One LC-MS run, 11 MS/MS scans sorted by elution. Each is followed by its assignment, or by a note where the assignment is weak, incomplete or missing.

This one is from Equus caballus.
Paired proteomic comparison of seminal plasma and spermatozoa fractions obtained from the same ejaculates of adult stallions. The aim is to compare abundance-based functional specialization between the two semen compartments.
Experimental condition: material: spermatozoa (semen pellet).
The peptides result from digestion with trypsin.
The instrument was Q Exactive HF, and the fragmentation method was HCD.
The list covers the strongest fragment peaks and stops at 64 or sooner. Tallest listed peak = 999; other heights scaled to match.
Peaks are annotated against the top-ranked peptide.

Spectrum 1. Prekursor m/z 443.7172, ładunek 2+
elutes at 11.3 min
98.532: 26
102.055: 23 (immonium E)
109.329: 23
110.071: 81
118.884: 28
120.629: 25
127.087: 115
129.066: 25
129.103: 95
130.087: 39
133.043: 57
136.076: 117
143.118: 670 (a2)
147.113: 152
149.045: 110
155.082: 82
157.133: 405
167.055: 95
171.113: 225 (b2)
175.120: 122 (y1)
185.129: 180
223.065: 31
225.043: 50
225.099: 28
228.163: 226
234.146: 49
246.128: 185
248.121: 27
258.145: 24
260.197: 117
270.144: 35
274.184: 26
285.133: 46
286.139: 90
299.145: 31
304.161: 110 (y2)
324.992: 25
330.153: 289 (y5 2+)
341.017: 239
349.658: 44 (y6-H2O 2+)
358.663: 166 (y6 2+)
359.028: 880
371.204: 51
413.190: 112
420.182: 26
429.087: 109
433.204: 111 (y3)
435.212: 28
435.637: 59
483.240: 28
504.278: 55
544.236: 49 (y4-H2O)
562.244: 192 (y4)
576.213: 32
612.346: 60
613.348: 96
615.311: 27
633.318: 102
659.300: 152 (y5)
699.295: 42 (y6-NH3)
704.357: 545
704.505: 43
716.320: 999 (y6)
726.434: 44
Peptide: AVGPEEER
Conf.: 99%
Not ruled out: none
PTMs: none

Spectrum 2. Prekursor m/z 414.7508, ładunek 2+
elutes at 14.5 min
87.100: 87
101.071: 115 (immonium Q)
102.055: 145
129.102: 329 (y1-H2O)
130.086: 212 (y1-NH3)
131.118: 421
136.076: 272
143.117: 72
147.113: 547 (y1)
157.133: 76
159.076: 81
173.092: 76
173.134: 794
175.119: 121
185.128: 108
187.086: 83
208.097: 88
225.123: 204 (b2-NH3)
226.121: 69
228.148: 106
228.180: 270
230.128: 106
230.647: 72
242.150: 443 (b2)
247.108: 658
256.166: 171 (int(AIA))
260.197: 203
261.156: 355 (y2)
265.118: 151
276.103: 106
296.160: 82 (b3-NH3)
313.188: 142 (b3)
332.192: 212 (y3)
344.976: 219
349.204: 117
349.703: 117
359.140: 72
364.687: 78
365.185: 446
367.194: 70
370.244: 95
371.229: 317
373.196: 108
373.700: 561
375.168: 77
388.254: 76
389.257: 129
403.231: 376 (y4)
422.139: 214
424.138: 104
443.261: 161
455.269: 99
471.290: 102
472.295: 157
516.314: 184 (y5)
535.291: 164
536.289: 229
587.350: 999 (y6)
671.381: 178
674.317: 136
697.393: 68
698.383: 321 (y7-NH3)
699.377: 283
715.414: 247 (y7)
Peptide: IQAIAANK
Conf.: 99%
Not ruled out: none
PTMs: none

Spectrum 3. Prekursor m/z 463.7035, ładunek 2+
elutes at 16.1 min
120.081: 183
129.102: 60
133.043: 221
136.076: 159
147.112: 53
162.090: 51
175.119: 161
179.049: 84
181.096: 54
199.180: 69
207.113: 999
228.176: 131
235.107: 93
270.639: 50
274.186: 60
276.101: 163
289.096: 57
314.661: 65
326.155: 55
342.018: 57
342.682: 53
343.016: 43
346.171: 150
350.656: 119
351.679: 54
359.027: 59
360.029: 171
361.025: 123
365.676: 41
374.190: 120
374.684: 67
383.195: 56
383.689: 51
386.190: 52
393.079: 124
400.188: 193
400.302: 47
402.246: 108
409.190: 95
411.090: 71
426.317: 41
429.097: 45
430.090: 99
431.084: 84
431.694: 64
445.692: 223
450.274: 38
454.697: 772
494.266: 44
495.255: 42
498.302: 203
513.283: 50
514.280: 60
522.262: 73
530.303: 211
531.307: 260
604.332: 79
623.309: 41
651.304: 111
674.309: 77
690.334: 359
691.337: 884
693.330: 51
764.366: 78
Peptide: unassigned

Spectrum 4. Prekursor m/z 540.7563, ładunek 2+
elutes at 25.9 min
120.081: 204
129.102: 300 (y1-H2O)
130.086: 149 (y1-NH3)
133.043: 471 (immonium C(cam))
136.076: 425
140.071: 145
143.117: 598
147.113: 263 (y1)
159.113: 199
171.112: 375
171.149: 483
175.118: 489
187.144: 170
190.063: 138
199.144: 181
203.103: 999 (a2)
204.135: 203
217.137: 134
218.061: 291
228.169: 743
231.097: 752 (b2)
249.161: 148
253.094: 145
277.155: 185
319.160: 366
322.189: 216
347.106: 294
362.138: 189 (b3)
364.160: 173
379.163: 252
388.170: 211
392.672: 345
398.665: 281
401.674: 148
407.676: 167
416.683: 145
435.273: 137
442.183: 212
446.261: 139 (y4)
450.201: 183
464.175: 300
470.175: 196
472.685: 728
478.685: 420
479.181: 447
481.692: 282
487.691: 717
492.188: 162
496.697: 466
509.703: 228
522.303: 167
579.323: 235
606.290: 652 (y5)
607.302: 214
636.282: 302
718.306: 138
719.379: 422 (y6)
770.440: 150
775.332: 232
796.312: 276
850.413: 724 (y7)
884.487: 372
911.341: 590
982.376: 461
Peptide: TEMIC(+57.02)GELK
Conf.: 99%
Not ruled out: none
PTMs: carbamidomethylation on C5

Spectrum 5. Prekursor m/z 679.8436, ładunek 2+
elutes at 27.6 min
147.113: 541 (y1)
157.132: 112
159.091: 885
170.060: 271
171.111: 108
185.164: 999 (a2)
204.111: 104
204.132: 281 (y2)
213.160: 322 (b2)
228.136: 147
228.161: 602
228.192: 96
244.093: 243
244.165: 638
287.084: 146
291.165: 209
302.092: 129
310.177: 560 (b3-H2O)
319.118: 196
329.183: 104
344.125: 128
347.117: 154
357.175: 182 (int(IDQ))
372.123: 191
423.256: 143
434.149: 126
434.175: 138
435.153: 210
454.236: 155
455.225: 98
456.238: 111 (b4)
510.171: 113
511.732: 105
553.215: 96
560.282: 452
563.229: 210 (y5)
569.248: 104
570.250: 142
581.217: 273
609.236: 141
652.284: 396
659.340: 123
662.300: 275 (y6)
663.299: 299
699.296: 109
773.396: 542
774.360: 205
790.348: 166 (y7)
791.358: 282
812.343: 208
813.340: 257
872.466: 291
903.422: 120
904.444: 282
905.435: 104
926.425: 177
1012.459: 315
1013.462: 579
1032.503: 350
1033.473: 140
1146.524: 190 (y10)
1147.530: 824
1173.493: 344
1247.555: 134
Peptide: VIDQLQVEDDGK
Conf.: 99%
Not ruled out: none
PTMs: none

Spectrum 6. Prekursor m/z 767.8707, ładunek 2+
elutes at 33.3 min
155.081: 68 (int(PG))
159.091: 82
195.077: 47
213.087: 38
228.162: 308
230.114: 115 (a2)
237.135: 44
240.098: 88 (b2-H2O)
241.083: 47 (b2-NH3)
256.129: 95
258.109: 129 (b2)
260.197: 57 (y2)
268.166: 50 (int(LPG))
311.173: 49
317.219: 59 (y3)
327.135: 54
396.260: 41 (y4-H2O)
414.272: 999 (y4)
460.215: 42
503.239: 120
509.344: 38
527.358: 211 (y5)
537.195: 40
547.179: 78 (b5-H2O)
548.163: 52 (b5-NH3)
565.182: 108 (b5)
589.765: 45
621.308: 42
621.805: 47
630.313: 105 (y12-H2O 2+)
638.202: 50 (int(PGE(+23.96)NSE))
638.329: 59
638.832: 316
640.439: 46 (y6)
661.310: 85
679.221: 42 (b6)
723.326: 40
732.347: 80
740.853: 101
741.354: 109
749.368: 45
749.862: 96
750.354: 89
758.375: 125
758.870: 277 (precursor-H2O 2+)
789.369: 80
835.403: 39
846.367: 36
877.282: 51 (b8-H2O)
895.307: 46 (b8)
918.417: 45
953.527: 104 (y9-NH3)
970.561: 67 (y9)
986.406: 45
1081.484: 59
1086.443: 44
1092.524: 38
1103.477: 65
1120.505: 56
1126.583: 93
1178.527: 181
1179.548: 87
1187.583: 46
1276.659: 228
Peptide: QEPGENSEILPGLK plus an aluminium ion in place of three protons (+23.958 Da), site not determined
Conf.: 90%
Not ruled out: none

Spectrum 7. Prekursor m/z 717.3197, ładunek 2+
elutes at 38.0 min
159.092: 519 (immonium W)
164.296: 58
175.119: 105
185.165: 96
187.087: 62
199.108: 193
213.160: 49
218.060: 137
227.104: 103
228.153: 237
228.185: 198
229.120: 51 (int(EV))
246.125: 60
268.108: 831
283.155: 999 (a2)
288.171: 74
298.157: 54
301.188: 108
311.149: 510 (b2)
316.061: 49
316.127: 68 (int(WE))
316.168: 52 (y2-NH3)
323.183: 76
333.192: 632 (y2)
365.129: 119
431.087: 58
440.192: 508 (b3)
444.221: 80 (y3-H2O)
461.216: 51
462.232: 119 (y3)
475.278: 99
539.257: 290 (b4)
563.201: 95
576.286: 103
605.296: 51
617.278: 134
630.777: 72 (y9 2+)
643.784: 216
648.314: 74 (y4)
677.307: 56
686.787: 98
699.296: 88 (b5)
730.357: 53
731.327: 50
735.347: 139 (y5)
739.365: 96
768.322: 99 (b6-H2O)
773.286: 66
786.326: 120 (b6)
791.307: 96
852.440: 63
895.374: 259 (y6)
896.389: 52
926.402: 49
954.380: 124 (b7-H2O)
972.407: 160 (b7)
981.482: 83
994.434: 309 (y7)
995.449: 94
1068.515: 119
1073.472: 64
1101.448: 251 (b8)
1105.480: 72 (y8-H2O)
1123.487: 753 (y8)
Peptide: (+26.02)-FHEVC(+57.02)SWEWK
Conf.: 75%
Not ruled out: none

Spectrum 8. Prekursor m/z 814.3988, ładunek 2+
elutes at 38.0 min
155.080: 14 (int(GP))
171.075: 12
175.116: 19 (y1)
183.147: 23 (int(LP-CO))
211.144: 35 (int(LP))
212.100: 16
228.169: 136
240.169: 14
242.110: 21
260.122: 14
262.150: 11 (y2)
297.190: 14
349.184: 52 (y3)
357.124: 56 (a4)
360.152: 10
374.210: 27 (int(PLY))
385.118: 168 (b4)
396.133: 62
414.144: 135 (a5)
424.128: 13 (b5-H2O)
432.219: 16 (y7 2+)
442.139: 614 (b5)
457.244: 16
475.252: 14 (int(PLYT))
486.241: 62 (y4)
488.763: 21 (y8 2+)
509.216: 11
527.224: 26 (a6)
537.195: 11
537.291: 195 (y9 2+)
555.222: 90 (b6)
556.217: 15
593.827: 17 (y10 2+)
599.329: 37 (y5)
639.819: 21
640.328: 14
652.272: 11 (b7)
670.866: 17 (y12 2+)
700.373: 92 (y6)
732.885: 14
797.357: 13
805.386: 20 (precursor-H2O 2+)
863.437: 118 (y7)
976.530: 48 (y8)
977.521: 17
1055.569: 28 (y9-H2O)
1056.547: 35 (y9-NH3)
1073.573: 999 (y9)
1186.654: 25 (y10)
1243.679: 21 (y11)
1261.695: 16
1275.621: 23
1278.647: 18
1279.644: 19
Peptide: C(+39.99)SGPGLPLYTLHSSR
Conf.: 70%
Not ruled out: none

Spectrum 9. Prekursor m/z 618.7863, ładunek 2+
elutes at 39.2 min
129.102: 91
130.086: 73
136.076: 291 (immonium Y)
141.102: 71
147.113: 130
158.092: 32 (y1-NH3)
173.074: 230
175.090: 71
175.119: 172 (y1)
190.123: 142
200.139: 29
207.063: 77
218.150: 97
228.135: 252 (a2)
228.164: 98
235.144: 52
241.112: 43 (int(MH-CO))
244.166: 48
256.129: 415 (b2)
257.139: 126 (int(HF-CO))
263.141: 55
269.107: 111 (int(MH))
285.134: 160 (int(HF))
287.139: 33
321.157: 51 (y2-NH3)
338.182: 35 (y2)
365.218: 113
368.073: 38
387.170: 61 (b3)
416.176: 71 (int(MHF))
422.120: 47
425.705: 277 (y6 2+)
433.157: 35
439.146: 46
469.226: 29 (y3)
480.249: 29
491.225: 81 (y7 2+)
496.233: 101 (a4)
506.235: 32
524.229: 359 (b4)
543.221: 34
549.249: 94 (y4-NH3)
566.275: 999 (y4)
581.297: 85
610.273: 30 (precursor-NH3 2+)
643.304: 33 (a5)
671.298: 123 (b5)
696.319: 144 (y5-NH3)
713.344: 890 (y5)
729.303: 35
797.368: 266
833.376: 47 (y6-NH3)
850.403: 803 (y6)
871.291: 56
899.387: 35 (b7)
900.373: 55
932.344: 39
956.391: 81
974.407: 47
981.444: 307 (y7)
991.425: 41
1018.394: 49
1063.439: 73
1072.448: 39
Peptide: (+27.99)-NIMHFPMYR
Conf.: 90%
Not ruled out: none
PTMs: formylation on the N-terminus

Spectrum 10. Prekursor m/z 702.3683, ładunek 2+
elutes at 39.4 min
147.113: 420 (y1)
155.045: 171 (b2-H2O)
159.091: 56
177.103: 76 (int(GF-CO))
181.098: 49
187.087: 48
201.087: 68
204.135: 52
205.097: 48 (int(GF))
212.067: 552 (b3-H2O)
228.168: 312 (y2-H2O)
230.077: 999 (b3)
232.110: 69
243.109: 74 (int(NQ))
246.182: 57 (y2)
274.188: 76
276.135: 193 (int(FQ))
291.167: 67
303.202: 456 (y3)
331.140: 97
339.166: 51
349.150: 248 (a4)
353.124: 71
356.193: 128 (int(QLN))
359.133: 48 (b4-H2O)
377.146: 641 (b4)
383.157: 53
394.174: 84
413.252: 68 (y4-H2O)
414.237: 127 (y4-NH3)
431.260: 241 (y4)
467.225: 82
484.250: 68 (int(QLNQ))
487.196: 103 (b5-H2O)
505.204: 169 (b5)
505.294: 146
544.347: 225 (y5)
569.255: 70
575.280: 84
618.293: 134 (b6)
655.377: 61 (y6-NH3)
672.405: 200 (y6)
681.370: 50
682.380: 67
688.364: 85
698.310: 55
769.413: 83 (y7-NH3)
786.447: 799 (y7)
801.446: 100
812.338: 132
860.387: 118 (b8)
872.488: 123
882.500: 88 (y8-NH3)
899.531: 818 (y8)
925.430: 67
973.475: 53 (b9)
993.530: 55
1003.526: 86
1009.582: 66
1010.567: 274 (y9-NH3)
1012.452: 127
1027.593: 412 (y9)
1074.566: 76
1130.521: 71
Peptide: (+27.99)-GSGFQLNQLQGVK
Conf.: 85%
Not ruled out: none
PTMs: formylation on the N-terminus

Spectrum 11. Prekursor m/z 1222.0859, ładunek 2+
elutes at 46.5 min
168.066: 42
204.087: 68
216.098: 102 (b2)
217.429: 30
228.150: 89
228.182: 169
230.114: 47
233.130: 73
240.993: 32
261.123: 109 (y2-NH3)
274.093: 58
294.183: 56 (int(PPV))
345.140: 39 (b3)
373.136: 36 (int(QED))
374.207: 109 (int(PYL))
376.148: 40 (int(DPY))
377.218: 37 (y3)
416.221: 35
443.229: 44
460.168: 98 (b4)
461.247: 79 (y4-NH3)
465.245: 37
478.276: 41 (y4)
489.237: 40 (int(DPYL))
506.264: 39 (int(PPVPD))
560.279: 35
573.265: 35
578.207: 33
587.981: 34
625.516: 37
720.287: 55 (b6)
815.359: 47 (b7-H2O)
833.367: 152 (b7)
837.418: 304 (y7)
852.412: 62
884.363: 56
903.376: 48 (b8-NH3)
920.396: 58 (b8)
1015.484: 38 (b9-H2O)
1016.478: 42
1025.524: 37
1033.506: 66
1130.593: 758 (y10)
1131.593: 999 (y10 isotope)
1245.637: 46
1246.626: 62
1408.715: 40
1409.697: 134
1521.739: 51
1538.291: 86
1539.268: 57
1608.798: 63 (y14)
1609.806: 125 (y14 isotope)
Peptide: SQEDPYLSIYDPPVPDFTVMK picked at isotope +2
Conf.: 99%
Not ruled out: none
PTMs: none